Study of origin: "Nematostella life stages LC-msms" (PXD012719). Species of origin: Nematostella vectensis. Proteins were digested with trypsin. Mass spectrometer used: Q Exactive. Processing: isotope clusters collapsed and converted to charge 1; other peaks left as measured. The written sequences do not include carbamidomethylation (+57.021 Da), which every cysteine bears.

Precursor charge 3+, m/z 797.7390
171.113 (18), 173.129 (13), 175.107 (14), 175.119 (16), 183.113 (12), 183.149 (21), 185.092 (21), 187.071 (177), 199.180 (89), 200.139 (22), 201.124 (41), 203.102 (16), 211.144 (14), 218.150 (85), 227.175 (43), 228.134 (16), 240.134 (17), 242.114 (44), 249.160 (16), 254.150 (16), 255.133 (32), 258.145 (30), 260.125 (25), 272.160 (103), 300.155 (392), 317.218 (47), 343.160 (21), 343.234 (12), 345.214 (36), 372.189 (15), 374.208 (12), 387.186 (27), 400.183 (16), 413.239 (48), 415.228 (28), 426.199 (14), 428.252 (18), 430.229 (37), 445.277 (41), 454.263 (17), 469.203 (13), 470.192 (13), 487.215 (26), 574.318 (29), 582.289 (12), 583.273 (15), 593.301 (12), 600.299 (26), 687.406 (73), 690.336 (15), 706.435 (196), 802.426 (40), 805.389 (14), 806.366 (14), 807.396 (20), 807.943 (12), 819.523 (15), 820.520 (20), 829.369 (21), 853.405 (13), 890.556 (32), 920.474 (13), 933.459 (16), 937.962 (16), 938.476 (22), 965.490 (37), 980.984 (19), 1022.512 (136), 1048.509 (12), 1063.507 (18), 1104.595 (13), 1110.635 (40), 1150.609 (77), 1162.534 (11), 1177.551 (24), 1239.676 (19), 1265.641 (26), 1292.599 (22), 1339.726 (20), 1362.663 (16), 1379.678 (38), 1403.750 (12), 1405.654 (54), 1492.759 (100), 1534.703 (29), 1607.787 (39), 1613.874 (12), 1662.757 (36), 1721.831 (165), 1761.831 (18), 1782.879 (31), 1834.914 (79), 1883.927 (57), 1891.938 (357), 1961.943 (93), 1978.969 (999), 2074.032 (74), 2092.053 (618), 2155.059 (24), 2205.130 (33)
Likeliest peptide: DAIISGLNDLNDKGYDLEQVAK [high, 99%]
Theoretical neutral mass: 2390.1965 Da; Mass error: -0.6 ppm; Bond coverage: 19 of 21; Protein match: W2 domain-containing protein (NEMVEDRAFT_v1g241916, A7S047); Residues: 33-54; Species: Nematostella vectensis; Measured neutral mass: 2390.195 Da; Stretches of unproven order: D1-A2, A21-K22
Labelled peaks:
mz,ion
1978.969,y18
2092.053,y19
300.155,b3
1891.938,y17
187.071,b2
1721.831,y15
1022.512,y9
272.160,a3
1492.759,y13
1961.943,y18-NH3
199.180,internal-II-CO
218.150,y2
1834.914,y16
1150.609,y10
2074.032,y19-H2O
687.406,y6
413.239,b4
317.218,y3
227.175,internal-II
201.124,y2-NH3
445.277,y4
802.426,y7
1607.787,y14
1379.678,y12
965.490,y8
2205.130,y20
258.145,internal-ISG
574.318,y5
1265.641,y11
200.139,y2-H2O
343.160,internal-LND
980.984,y18-H2O^2
171.113,internal-GL
428.252,y4-NH3
240.134,internal-ISG-H2O
937.962,y17-NH3^2
400.183,internal-GLND
1362.663,y12-NH3
228.134,internal-LN
690.336,y12^2
372.189,internal-SGLN